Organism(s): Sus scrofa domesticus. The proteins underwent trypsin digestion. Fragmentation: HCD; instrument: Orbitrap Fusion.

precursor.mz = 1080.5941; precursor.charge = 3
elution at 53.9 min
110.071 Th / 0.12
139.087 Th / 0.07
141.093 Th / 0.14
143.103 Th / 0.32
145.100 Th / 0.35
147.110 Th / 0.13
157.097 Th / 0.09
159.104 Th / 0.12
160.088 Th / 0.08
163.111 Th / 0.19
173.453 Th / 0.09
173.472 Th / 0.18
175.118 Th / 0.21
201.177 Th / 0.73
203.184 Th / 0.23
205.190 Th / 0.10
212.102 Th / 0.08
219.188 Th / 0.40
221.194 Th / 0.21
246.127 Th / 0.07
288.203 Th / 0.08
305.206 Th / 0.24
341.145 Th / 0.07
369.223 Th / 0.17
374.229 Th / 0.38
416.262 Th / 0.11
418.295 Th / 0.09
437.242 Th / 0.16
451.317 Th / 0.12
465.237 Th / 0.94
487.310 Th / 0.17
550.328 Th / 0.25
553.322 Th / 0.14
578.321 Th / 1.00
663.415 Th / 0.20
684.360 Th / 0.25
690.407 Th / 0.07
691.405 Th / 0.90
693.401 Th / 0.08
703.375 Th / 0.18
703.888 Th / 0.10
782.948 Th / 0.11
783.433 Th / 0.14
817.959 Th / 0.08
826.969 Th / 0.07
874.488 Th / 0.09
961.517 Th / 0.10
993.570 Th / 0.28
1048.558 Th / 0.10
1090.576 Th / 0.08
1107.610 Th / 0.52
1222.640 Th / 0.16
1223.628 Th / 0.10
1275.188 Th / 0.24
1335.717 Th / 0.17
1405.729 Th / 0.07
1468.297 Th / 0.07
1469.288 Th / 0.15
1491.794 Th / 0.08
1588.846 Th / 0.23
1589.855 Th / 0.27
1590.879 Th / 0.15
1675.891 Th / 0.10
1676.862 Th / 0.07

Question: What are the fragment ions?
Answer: 175.118 y1 +R, 288.203 y2 +L, 416.262 y3 +Q, 553.322 y4 +H, 684.360 y5 +M, 783.433 y6 +V, 993.570 y8 +PL, 1107.610 y9 +N, 1222.640 y10 +D, 1335.717 y11 +I, 1491.794 y13 +GV, 1588.846 y14 +P, 1675.891 y15 +S, 1275.188 y20++, 465.237 b1 +[iTRAQ8plex]-C[Carbamidomethyl], 578.321 b2 +I, 691.405 b3 +I, 782.948 b8++, 1090.576 y9-NH3, 817.959 b9-NH3++, 1468.297 b21-NH3++, 437.242 a1, 550.328 a2, 663.415 a3, 157.097 int. GV, 212.102 int. PN, 341.145 int. PNE, 874.488 int. PNETK[iTRAQ8plex], 110.071 imm(H), 1589.855 y14 iso1

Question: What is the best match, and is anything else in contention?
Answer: [iTRAQ8plex]-C[Carbamidomethyl]IIPNETK[iTRAQ8plex]SPGVIDNPLVMHQLR
Certainty: 0.99

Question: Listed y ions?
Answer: y1, y2, y3, y4, y5, y6, y8, y9, y10, y11, y13, y14, y15 and y20.

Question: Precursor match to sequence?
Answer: Calculation gives m/z 1080.5999, hence an error of -5.4 ppm.

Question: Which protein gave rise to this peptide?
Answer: Myosin-7 (MYH7, P79293), residues 672 to 694; number of other genes with the same peptide: 15.

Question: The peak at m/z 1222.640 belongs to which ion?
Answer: m/z: 1222.640 | Ion: y10 | Description: the last 10 residues (DNPLVMHQLR), charge 1+